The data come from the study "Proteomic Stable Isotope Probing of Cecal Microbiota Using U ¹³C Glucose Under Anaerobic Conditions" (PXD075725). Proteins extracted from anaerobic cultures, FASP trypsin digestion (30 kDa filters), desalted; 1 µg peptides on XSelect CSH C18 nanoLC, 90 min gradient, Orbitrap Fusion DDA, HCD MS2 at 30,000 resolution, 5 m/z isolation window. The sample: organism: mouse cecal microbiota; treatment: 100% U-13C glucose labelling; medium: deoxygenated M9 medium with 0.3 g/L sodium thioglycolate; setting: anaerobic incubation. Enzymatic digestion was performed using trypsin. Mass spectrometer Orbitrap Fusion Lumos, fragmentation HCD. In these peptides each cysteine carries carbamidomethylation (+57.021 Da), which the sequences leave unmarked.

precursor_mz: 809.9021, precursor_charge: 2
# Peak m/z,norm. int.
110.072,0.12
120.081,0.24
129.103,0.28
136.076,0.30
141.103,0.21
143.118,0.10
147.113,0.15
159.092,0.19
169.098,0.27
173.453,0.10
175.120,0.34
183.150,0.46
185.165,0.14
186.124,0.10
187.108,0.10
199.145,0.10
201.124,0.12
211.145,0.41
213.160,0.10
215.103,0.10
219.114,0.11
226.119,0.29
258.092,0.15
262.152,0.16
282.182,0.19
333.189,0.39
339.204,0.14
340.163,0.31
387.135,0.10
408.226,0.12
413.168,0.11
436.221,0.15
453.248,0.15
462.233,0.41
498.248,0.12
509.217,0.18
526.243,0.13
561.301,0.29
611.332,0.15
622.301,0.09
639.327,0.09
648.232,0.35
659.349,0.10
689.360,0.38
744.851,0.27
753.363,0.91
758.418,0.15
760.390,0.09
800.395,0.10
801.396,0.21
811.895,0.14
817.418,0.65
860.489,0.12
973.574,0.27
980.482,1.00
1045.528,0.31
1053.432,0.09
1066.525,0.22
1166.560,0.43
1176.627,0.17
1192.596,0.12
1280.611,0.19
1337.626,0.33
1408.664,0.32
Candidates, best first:
- LPAGNWYQQVEASR (prob. 99%)
Modified residues: none
Molecular formula: C72H107N21O22
Calculated monoisotopic mass: 1617.7900 Da
Precursor mass error: -0.2 ppm
Backbone bonds with an ion: 13 of 13
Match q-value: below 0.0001
Order not fixed by the main ion series: none
Explained peaks: imm Y (136.076); internal PA-28 (141.103); imm W (159.092); internal PA (169.098); y1 (175.120); a2 (183.150); b2 (211.145); internal PAG (226.119); y2 (262.152); b3 (282.182); y3 (333.189); b4 (339.204); internal PAGN (340.163); b5-17 (436.221); b5 (453.248); y4 (462.233); internal PAGNW (526.243); y5 (561.301); a6 (611.332); b6-17 (622.301); b6 (639.327); y6 (689.360); y13-17^2 (744.851); y13^2 (753.363); y7-17 (800.395); precursor-17^2 (801.396); y7 (817.418); y8 (980.482); y9 (1166.560); y10 (1280.611); y11 (1337.626); y12 (1408.664)